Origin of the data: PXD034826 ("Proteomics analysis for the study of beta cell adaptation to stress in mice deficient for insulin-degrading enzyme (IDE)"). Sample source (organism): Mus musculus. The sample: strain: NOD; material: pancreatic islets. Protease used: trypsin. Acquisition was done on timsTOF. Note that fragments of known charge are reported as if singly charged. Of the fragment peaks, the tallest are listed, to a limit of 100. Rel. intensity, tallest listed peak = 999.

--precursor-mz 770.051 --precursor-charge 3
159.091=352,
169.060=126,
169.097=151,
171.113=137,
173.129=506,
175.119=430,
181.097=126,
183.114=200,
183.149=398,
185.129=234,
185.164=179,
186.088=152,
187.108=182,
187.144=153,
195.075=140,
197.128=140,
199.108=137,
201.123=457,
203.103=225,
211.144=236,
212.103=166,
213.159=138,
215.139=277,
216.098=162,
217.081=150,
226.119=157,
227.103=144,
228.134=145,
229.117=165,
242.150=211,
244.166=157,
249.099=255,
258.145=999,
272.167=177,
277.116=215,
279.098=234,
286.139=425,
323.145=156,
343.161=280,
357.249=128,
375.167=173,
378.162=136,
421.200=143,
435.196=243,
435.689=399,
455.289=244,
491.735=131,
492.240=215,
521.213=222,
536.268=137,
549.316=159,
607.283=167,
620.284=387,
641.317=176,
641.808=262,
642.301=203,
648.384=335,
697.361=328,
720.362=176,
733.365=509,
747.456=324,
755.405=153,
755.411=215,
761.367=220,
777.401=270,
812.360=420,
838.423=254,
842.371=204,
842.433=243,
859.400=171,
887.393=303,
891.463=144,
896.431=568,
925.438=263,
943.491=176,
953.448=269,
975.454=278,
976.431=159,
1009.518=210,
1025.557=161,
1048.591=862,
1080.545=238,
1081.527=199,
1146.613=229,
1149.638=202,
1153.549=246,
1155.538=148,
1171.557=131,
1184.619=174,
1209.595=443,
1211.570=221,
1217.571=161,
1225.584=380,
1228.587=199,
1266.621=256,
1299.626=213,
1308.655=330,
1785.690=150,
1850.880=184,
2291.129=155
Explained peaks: 175.119 [y1 +R], 181.097 [y3++ +GE], 521.213 [y4 +C(cam)], 620.284 [y5 +V], 733.365 [y6 +L], 896.431 [y7 +Y], 1009.518 [y8 +L], 1080.545 [y9 +A], 1209.595 [y10 +E], 1308.655 [y11 +V], 186.088 [b1 +(cam)-Q], 323.145 [b2 +H], 887.393 [b7], 1228.587 [b10 +LVE], 1299.626 [b11 +A], 435.196 [b7-H2O++], 435.689 [b7-NH3++], 491.735 [b8-H2O++], 1081.527 [b9-H2O], 1211.570 [b10-NH3], 641.317 [b11-H2O++], 641.808 [b11-NH3++], 859.400 [a7]
Candidate sequences:
  (cam)-QHLC(cam)GPHLVEALYLVC(cam)GER (confidence 75%)
  QH(cam)LC(cam)GPHLVEALYLVC(cam)GER (confidence 5%)
The peaks do not settle the modification site.
Observed mass: 2307.131 Da